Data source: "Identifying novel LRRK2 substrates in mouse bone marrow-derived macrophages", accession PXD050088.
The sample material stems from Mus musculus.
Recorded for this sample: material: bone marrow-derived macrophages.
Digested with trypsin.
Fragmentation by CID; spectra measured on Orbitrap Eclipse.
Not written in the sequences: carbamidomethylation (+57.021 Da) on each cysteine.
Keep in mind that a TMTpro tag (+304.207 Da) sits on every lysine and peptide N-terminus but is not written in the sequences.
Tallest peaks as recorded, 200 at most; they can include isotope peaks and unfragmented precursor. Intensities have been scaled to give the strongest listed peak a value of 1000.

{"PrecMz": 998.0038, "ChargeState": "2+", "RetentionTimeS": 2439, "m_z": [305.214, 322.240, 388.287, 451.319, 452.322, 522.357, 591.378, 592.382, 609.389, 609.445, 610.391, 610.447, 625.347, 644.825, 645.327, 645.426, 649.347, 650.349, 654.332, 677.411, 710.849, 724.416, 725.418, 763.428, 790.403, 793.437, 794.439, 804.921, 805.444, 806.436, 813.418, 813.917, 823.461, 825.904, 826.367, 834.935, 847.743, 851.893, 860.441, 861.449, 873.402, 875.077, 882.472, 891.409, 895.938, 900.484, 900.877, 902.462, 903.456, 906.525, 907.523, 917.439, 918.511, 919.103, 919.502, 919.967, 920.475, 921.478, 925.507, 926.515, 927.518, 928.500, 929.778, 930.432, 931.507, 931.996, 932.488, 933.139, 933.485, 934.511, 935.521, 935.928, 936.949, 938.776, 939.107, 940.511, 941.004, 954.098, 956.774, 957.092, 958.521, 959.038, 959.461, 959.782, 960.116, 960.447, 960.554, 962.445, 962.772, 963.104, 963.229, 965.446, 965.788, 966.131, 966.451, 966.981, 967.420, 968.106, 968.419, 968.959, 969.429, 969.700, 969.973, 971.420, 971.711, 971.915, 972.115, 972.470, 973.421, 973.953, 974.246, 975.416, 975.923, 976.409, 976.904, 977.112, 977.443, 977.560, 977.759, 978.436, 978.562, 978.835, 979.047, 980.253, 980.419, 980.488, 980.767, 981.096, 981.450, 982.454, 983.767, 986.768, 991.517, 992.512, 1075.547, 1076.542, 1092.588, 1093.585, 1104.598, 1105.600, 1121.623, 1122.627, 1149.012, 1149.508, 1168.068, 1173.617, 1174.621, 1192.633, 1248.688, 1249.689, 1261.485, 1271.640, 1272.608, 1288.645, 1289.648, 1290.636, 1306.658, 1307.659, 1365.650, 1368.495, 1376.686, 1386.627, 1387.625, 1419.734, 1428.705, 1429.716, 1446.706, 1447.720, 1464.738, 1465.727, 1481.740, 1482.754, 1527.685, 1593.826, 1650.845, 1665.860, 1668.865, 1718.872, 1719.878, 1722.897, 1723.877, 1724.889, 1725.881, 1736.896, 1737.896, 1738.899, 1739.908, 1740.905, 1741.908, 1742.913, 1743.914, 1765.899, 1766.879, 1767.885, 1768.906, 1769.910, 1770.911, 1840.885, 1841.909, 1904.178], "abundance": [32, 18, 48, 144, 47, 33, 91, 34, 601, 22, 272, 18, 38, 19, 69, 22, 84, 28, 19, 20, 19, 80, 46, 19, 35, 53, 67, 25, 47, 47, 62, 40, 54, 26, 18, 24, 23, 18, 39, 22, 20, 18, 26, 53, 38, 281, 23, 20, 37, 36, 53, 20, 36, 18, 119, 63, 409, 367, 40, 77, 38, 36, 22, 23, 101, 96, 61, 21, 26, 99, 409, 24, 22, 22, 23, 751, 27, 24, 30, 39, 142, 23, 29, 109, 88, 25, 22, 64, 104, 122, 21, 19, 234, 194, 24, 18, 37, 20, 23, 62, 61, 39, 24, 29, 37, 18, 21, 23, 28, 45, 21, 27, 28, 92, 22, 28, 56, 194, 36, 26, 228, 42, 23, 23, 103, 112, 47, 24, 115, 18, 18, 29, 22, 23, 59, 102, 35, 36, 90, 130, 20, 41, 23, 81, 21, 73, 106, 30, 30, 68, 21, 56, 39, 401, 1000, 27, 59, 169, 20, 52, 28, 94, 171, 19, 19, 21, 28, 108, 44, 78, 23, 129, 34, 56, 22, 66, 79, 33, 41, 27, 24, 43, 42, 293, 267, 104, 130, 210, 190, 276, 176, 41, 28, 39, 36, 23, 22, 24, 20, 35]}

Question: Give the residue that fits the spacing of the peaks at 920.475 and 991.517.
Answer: The gap is 71.042, which matches alanine (A), residue mass 71.037.

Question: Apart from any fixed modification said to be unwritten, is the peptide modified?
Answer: Yes, the peptide bears phosphorylation on S8.

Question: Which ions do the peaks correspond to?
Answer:
451.319  y(1) +K
522.357  y(2) +A
609.389  y(3) +S
724.416  y(4) +D
891.409  y(5) +S[Phospho]
649.347  b(3) +SQE
805.444  b(4) +R
920.475  b(5) +D
991.517  b(6) +A
1104.598  b(7) +L
1386.627  b(9) +S[Phospho]D
591.378  y(3)-H2O
793.437  y(5)-H3PO4
873.402  y(5)-H2O
906.525  y(6)-H3PO4
977.560  y(7)-H3PO4
1092.588  y(8)-H3PO4
1248.688  y(9)-H3PO4
902.462  b(5)-H2O
903.456  b(5)-NH3
1173.617  b(8)-H3PO4
1288.645  b(9)-H3PO4
644.825  b(9)-H3PO4^2
1446.706  b(11)-H3PO4
305.214  intact tag
452.322  y(1) 13C
592.382  y(3)-H2O 13C
610.391  y(3) 13C
650.349  b(3) 13C
725.418  y(4) 13C
921.478  b(5) 13C
978.562  y(7)-H3PO4 13C
1093.585  y(8)-H3PO4 13C
1174.621  b(8)-H3PO4 13C

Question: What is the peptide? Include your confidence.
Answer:
  SQERDALS[Phospho]DSAK (firm, 99%)

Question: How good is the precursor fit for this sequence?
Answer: Error -1.8 ppm vs. calculated m/z 998.0056.

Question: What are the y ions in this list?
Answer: y1, y2, y3, y4 and y5.

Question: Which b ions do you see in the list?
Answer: b3, b4, b5, b6, b7 and b9.